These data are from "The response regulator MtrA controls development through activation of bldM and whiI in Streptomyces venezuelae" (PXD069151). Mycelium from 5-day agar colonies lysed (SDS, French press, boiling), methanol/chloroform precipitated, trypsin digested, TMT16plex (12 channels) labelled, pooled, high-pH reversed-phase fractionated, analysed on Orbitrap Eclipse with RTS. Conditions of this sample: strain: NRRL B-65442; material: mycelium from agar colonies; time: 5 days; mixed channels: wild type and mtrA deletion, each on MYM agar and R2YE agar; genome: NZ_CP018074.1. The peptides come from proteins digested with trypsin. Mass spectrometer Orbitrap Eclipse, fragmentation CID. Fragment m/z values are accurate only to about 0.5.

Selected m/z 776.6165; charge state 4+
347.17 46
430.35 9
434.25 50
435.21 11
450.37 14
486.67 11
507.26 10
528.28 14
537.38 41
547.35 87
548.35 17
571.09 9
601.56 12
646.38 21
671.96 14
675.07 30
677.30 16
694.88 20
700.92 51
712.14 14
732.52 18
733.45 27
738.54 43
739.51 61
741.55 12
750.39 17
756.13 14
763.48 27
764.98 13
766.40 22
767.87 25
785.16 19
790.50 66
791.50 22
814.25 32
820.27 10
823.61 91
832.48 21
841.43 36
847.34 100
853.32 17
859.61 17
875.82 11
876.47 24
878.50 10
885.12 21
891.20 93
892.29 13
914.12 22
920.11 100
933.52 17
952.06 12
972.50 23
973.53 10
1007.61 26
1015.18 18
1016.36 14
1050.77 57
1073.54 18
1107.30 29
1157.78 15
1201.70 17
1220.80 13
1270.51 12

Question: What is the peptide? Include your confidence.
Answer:
1) (+304.21)-YDEM(+15.99)LTQM(+15.99)ESVSDYALTGSVISGDR (99%)

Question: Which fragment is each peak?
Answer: y3 = 347.17, y4 = 434.25, y4 M+1 = 435.21, y5 = 547.35, y5 M+1 = 548.35, y6 = 646.38, y13++ = 677.30, y7 = 733.45, b9++ = 739.51, y8 = 790.50, y8 M+1 = 791.50, y16++ = 814.25, b4-H2O = 841.43, y17++ = 878.50, b13++ = 933.52, y18++ = 952.06, b5 = 972.50, b5 M+1 = 973.53, b14++ = 1015.18, b15++ = 1050.77, b6 = 1073.54, b16++ = 1107.30, b17++ = 1157.78, b7 = 1201.70